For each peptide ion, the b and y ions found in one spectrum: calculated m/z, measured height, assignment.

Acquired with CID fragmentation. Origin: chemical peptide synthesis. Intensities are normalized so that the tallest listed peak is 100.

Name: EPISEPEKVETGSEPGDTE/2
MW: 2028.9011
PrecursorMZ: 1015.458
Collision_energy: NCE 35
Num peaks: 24
518.209 100 y5
556.261 5 b5
647.252 7 y6
737.831 6 y14^2
782.357 1 b7
791.305 9 y8
845.868 3 y16^2
891.407 15 b17^2
892.353 24 y9
902.410 2 y17^2
910.452 2 b8
941.931 11 b18^2
950.937 1 y18^2
1120.464 17 y11
1138.563 11 b10
1239.610 7 b11
1248.559 6 y12
1296.632 3 b12
1377.602 1 y13
1383.664 9 b13
1474.654 26 y14
1512.706 58 b14
1603.697 3 y15
1690.729 3 y16

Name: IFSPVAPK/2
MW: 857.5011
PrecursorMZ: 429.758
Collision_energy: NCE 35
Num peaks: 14
147.113 2 y1
244.166 3 y2
261.160 46 b2
299.682 2 y6^2
315.203 3 y3
348.192 9 b3
373.216 2 y7^2
414.271 1 y4
511.324 12 y5
544.313 1 b5
598.356 100 y6
615.350 3 b6
712.403 2 b7
745.424 9 y7

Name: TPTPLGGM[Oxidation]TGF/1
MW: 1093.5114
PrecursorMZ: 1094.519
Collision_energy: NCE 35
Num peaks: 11
510.292 8 b5
567.314 6 b6
585.234 4 y6
624.335 2 b7
698.318 2 y7
771.371 6 b8
795.371 100 y8
872.418 7 b9
896.418 36 y9
929.440 6 b10
993.471 5 y10

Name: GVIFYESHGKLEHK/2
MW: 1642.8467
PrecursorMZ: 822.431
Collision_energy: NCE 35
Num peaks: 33
270.181 8 b3
284.172 13 y2
413.214 8 y3
417.250 9 b4
424.741 2 y7^2
467.227 7 b8^2
468.257 3 y8^2
495.738 2 b9^2
526.298 17 y4
532.778 3 y9^2
580.313 8 b5
614.309 15 y10^2
616.327 1 b11^2
654.393 7 y5
680.848 10 b12^2
687.844 39 y11^2
709.356 10 b6
711.415 33 y6
744.386 24 y12^2
749.378 100 b13^2
793.920 5 y13^2
796.388 7 b7
848.474 14 y7
933.446 16 b8
935.506 36 y8
990.468 10 b9
1064.548 23 y9
1118.563 23 b10
1227.612 21 y10
1231.647 9 b11
1360.690 54 b12
1374.680 12 y11
1497.749 3 b13

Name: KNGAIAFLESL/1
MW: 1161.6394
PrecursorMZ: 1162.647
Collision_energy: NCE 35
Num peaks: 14
371.204 1 b4
461.261 4 y4
484.288 15 b5
555.325 17 b6
608.329 2 y5
679.366 2 y6
702.393 42 b7
792.450 3 y7
815.477 60 b8
863.487 1 y8
920.509 3 y9
944.520 100 b9
1031.552 72 b10
1034.552 8 y10

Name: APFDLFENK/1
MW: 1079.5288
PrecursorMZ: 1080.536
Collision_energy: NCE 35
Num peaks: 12
316.166 3 b3
390.198 11 y3
431.193 24 b4
537.267 49 y4
544.277 36 b5
650.351 100 y5
691.345 58 b6
765.378 94 y6
820.388 90 b7
912.446 51 y7
934.430 83 b8
1009.499 26 y8

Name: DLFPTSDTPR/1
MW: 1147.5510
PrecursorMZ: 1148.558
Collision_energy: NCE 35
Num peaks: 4
373.219 11 y3
773.379 5 y7
920.447 4 y8
1033.531 100 y9

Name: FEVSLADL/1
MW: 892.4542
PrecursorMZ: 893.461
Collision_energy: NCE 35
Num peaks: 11
277.118 14 b2
318.166 2 y3
376.187 21 b3
431.250 8 y4
463.219 7 b4
518.282 21 y5
576.303 38 b5
617.350 20 y6
647.340 61 b6
746.393 1 y7
762.367 100 b7

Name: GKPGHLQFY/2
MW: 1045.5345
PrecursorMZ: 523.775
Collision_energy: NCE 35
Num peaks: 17
182.081 4 y1
186.124 22 b2
329.150 21 y2
340.198 1 b4
359.703 1 b7^2
431.216 8 y7^2
433.238 38 b8^2
457.208 2 y3
477.257 7 b5
495.264 4 y8^2
570.292 2 y4
590.341 6 b6
707.351 2 y5
718.399 26 b7
764.373 1 y6
861.425 100 y7
865.468 6 b8

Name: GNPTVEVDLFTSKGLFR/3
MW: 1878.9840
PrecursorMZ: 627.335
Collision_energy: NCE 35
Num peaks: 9
534.814 3 y9^2
592.327 3 y10^2
641.861 9 y11^2
706.383 46 y12^2
707.420 9 y6
755.917 14 y13^2
806.441 11 y14^2
812.378 9 b8
854.967 100 y15^2

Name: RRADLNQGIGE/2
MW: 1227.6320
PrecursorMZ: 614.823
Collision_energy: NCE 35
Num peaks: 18
205.082 8 y2
306.682 2 b5^2
313.210 24 b2
318.166 3 y3
363.704 6 b6^2
375.187 2 y4
384.247 5 b3
427.733 20 b7^2
456.244 44 b8^2
499.274 100 b4
503.246 16 y5
512.786 44 b9^2
536.773 7 y10^2
541.297 55 b10^2
726.401 14 b6
730.373 26 y7
911.481 2 b8
1072.538 4 y10

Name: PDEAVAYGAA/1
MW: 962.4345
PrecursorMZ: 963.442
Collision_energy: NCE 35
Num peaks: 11
342.130 5 b3
413.167 12 b4
452.214 1 y5
512.235 19 b5
551.282 3 y6
583.272 28 b6
622.320 2 y7
746.336 62 b7
751.362 2 y8
803.357 23 b8
874.394 100 b9

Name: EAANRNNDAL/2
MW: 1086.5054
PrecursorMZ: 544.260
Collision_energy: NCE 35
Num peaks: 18
201.087 3 b2
203.139 16 y2
318.166 6 y3
385.681 4 b7^2
386.167 2 b4
408.702 4 y7^2
432.209 2 y4
443.194 21 b8^2
444.220 13 y8^2
478.713 100 b9^2
479.739 2 y9^2
656.311 2 b6
702.353 6 y6
770.354 7 b7
816.396 8 y7
885.381 12 b8
887.433 9 y8
956.418 4 b9

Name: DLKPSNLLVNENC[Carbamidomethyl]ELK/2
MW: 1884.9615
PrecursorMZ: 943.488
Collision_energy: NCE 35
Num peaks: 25
389.239 1 y3
549.270 2 y4
655.341 2 b6
663.313 7 y5
765.385 15 y13^2
768.425 5 b7
792.356 5 y6
813.893 1 b14^2
829.433 37 y14^2
870.435 2 b15^2
881.509 6 b8
885.975 88 y15^2
906.399 33 y7
980.578 10 b9
1005.467 22 y8
1094.620 2 b10
1118.551 24 y9
1223.663 5 b11
1231.635 8 y10
1337.706 2 b12
1345.678 5 y11
1432.710 3 y12
1529.763 100 y13
1626.779 5 b14
1739.863 2 b15